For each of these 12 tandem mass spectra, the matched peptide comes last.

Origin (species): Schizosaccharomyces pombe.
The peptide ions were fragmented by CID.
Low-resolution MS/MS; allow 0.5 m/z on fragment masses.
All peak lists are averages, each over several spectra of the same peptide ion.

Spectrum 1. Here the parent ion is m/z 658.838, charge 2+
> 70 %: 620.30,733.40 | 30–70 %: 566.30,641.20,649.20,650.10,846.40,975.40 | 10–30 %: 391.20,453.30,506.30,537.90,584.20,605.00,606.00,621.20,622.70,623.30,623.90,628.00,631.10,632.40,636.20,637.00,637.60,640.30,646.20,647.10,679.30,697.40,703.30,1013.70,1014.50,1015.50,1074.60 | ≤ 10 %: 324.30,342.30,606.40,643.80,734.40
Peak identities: 391.20 is y3, 506.30 is y4, 620.30 is y5, 733.40 is y6, 846.40 is y7, 975.40 is y8, 1074.60 is y9, 537.90 is y9^2, 342.30 is b3, 584.20 is b5, 697.40 is b6, 324.30 is b3-18, 453.30 is b4-18, 566.30 is b5-18, 621.20 is y5 isotope, 734.40 is y6 isotope
Peptide: ELVELLNDSER (0.99)
Mods: none | Protein match: ENTH domain-containing protein C794.11c (SPCC794.11c, P78813)

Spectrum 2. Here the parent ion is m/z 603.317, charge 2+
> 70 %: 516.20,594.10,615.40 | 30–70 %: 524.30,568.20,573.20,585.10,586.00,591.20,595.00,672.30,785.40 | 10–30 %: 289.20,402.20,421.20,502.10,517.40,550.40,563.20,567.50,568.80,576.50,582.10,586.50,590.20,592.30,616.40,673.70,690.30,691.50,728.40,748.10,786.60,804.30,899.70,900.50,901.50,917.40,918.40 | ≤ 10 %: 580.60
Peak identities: 289.20 is y2, 402.20 is y3, 516.20 is y4, 615.40 is y5, 728.40 is y6, 785.40 is y7, 900.50 is y8, 524.30 is y9^2, 568.20 is y10^2, 421.20 is b4, 591.20 is b6, 690.30 is b7, 804.30 is b8, 917.40 is b9, 573.20 is b6-18, 672.30 is b7-18, 563.20 is a6, 594.10 is prec-18^2, 616.40 is y5 isotope, 786.60 is y7 isotope, 901.50 is y8 isotope, 918.40 is b9 isotope
Peptide: ASFDGLVNINR (0.99)
Mods: none | Protein match: Probable purine nucleoside permease C285.05 (SPCC285.05, O74493)

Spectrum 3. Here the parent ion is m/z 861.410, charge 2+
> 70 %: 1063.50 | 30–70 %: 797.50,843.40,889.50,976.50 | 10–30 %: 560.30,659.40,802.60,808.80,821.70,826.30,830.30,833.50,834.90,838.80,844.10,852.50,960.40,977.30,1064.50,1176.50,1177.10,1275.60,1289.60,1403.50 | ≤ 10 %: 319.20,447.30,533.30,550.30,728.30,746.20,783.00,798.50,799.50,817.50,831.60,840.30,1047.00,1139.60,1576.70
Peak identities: 319.20 is y3, 447.30 is y4, 560.30 is y5, 802.60 is y7, 889.50 is y8, 976.50 is y9, 1063.50 is y10, 1176.50 is y11, 1289.60 is y12, 659.40 is b6, 746.20 is b7, 833.50 is b8, 1275.60 is b12, 1403.50 is b13, 728.30 is b7-18, 852.50 is prec-18^2, 1064.50 is y10 isotope
Peptide: GC(+57.02)SQLLSSSNQLQGDK (0.99)
Mods: carbamidomethylation on C2 | Protein match: Protein bfr2 (bfr2, Q9US05)

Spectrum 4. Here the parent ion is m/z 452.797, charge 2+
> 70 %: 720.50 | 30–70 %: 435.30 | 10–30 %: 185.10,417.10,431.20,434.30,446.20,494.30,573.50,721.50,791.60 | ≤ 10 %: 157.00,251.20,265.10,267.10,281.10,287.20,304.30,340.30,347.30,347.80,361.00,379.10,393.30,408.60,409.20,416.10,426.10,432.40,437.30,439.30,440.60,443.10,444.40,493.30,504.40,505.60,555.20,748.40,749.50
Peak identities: 573.50 is y5, 720.50 is y6, 361.00 is y6^2, 791.60 is y7, 185.10 is b2, 304.30 is a3, 504.40 is a5, 721.50 is y6 isotope
Peptide: IAFISILK (0.90)
Mods: none | Protein match: Uncharacterized nucleolar protein C2C4.08 (SPAC2C4.08, O14041)

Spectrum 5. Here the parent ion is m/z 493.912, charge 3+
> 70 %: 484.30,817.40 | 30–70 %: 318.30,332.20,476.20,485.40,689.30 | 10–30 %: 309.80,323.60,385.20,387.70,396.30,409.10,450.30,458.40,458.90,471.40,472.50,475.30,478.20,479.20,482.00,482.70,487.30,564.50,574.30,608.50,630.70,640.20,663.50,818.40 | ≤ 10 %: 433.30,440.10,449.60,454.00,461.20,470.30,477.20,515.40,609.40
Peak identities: 574.30 is y4, 689.30 is y5, 817.40 is y6, 409.10 is y6^2, 458.90 is y7^2, 450.30 is b4, 564.50 is b5, 663.50 is b6, 332.20 is b6^2, 396.30 is b7^2, 454.00 is b8^2, 449.60 is y7-18^2, 433.30 is b4-17, 818.40 is y6 isotope
Peptide: AHIQNVQDYYTK (0.90)
Mods: none | Protein match: U1 small nuclear ribonucleoprotein C (usp103, Q9P794)

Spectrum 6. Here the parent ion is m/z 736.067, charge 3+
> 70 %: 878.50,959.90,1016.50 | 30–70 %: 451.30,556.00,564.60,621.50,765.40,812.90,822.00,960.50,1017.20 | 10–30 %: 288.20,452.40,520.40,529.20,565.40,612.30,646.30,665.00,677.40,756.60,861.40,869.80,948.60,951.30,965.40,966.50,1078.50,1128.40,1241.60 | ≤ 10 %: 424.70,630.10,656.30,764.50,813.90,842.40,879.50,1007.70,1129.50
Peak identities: 288.20 is y2, 451.30 is y3, 677.40 is y5, 764.50 is y6, 878.50 is y7, 965.40 is y8, 1078.50 is y9, 646.30 is b6, 842.40 is b8, 529.20 is b10^2, 1128.40 is b11, 1241.60 is b12, 621.50 is b12^2, 665.00 is b13^2, 765.40 is b15^2, 822.00 is b16^2, 959.90 is b18^2, 1016.50 is b19^2, 861.40 is y7-17, 520.40 is b10-18^2, 556.00 is b11-18^2, 612.30 is b12-18^2, 756.60 is b15-18^2, 812.90 is b16-18^2, 1007.70 is b19-18^2, 564.60 is b11^2 or y4, 452.40 is y3 isotope, 879.50 is y7 isotope, 966.50 is y8 isotope, 1129.50 is b11 isotope
Peptide: FPQVSSPVNTALSNSLLYIR (0.99)
Mods: none | Protein match: Putative leucine--tRNA ligase, cytoplasmic (lrs1, Q10490)

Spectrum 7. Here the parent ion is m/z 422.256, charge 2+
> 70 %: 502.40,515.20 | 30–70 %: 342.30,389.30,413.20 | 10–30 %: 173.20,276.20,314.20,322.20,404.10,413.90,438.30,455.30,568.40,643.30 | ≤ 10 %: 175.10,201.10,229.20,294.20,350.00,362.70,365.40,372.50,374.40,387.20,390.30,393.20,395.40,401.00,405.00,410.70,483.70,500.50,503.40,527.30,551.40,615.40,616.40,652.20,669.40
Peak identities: 175.10 is y1, 276.20 is y2, 389.30 is y3, 502.40 is y4, 615.40 is y5, 365.40 is y6^2, 229.20 is b3, 342.30 is b4, 455.30 is b5, 568.40 is b6, 669.40 is b7, 438.30 is b5-17, 551.40 is b6-17, 201.10 is a3, 314.20 is a4, 413.20 is prec-18^2, 390.30 is y3 isotope, 503.40 is y4 isotope, 616.40 is y5 isotope
Peptide: GGNILITR (0.99)
Mods: none | Protein match: Glucosidase 2 subunit alpha (gls2, Q9US55)

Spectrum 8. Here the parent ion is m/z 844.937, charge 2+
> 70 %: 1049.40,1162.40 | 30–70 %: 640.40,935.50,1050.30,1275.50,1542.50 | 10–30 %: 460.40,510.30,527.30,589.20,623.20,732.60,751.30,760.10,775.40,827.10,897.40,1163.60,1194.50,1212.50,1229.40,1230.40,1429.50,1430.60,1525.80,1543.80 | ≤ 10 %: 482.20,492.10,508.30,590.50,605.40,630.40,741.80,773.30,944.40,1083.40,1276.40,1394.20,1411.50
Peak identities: 460.40 is y4, 589.20 is y5, 775.40 is y6, 935.50 is y7, 1049.40 is y8, 1162.40 is y9, 1275.50 is y10, 760.10 is y12^2, 527.30 is b5, 640.40 is b6, 1229.40 is b10, 1429.50 is b12, 1542.50 is b13, 510.30 is b5-17, 623.20 is b6-17, 897.40 is b8-17, 1083.40 is b9-17, 1212.50 is b10-17, 1411.50 is b12-18, 1050.30 is y8 isotope, 1163.60 is y9 isotope, 1230.40 is b10 isotope, 1276.40 is y10 isotope, 1430.60 is b12 isotope
Peptide: GINEILNC(+57.02)WESIIK (0.99)
Mods: carbamidomethylation on C8 | Protein match: Probable nucleoporin C890.06 (SPAC890.06, Q9URX8)

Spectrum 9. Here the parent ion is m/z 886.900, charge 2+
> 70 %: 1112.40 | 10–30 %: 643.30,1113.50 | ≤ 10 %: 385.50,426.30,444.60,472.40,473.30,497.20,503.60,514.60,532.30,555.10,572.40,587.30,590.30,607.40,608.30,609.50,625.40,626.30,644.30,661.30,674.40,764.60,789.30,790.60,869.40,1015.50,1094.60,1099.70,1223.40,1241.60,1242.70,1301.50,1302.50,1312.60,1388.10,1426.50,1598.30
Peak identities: 472.40 is y4, 587.30 is y5, 674.40 is y6, 789.30 is y7, 1015.50 is y9, 1112.40 is y10, 1241.60 is y11, 1312.60 is y12, 1426.50 is y13, 764.60 is y14^2, 661.30 is b7, 1099.70 is b11, 1301.50 is b13, 1094.60 is y10-18, 1223.40 is y11-18, 643.30 is b7-18, 473.30 is y4 isotope, 1113.50 is y10 isotope, 1242.70 is y11 isotope, 1302.50 is b13 isotope
Peptide: ASSTNAEPPEDSDSPIR (0.99)
Mods: none | Protein match: DNA topoisomerase 2 (top2, P08096)

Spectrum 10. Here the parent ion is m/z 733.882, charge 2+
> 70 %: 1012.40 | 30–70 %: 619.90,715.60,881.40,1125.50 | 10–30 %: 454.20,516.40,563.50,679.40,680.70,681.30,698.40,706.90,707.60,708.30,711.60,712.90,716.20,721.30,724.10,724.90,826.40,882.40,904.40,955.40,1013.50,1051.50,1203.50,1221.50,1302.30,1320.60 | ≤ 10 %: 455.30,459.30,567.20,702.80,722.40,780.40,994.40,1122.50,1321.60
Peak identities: 459.30 is y4, 516.40 is y5, 679.40 is y6, 826.40 is y7, 955.40 is y8, 1012.40 is y9, 1125.50 is y10, 563.50 is y10^2, 619.90 is y11^2, 1122.50 is b10, 1221.50 is b11, 1320.60 is b12, 994.40 is y9-18, 1203.50 is b11-18, 1013.50 is y9 isotope, 1321.60 is b12 isotope
Peptide: EVILGEM(+15.99)YGNVVK (0.99)
Mods: oxidation on M7 | Protein match: Pumilio homology domain family member 6 (puf6, Q9UU76)

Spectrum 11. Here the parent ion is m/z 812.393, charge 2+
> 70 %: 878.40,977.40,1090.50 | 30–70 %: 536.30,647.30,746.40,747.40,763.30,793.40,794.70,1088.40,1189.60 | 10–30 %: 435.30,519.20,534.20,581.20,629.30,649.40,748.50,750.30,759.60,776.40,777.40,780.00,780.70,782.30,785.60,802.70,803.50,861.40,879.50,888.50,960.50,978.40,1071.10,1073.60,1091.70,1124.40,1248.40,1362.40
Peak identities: 536.30 is y4, 649.40 is y5, 763.30 is y6, 878.40 is y7, 977.40 is y8, 1090.50 is y9, 1189.60 is y10, 435.30 is b4, 534.20 is b5, 647.30 is b6, 746.40 is b7, 861.40 is b8, 1088.40 is b10, 519.20 is y4-17, 629.30 is b6-18, 803.50 is prec-18^2, 747.40 is b7 isotope, 879.50 is y7 isotope, 978.40 is y8 isotope, 1091.70 is y9 isotope
Peptide: GYDVVIVDNLC(+57.02)NSR (0.99)
Mods: carbamidomethylation on C11 | Protein match: UDP-glucose 4-epimerase uge1 (uge1, Q9Y7X5)

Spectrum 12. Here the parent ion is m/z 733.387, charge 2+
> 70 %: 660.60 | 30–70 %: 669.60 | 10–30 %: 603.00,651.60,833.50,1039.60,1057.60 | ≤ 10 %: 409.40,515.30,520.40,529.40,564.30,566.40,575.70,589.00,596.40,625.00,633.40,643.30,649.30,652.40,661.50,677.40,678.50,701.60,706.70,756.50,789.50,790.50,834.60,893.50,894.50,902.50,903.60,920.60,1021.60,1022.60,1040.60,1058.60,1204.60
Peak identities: 633.40 is y5, 789.50 is y6, 1039.60 is y8, 669.60 is y11^2, 564.30 is b6, 677.40 is b7, 833.50 is b8, 920.60 is b9, 1057.60 is b10, 1204.60 is b11, 603.00 is b11^2, 1021.60 is y8-18, 651.60 is b12-18^2, 529.40 is b10^2 or y4-17, 660.60 is b12^2 or y11-18^2, 678.50 is b7 isotope, 790.50 is y6 isotope, 834.60 is b8 isotope, 1058.60 is b10 isotope
Peptide: AGGLQHLRSHFDK (0.99)
Mods: none